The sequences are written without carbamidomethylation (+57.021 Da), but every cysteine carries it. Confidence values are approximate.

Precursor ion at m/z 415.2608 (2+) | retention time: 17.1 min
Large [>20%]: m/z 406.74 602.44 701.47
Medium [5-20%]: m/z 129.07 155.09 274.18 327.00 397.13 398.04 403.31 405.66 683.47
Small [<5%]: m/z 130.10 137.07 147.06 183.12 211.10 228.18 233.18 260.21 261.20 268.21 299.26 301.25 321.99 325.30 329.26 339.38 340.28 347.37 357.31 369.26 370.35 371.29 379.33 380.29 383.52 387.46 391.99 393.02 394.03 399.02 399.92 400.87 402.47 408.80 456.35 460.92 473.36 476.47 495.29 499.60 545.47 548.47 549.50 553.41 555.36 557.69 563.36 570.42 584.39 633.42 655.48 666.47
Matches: {"KVEAAAIK": 0.99}
Monoisotopic mass: 828.5069 Da
Mass error: +0.2 ppm
Matched intensity: 61%
Cleavages seen: 6 of 7
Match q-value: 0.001
Protein's organism: Staphylococcus aureus
Measured neutral mass: 828.507 Da
Order not shown by the fragments: none
Peak assignments: 147.06 is y1; 402.47 is y4; 473.36 is y5; 602.44 is y6; 701.47 is y7; 570.42 is b6; 683.47 is b7; 129.07 is y1-H2O; 211.10 is b2-NH3; 553.41 is b6-NH3; 406.74 is precursor-H2O 2+

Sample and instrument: Origin (species): Staphylococcus aureus subsp. aureus str. Newman. Digestion of the proteins employed trypsin. Which fragmentation method? CID. MS2 resolution: low (0.5 m/z tolerance).